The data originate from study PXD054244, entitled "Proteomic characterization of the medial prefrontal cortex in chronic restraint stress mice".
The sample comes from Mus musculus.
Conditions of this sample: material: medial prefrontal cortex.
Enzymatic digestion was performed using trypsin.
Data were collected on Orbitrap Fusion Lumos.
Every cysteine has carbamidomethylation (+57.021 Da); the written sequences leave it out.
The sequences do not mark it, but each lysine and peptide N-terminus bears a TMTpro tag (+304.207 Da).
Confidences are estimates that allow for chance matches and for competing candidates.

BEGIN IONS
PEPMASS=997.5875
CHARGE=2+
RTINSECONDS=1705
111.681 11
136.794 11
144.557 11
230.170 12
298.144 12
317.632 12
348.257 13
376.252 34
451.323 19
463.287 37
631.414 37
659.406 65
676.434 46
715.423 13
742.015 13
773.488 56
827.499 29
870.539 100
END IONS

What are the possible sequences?
1) ASPVPAPAEPPPQK (confidence 99%)

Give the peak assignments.
870.54 → y5
659.41 → b4
773.49 → y4
676.43 → y3
631.41 → a4
463.29 → b2
376.25 → b1
827.50 → b6
451.32 → y1
348.26 → a1
298.14 → PAE internal

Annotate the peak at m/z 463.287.
The ion at m/z 463.287 is b2, corresponding to the first 2 residues (AS), charge 1+.

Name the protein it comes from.
Protein piccolo (Pclo, Q9QYX7), residues 1072 to 1085.

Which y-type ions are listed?
y1, y3, y4 and y5.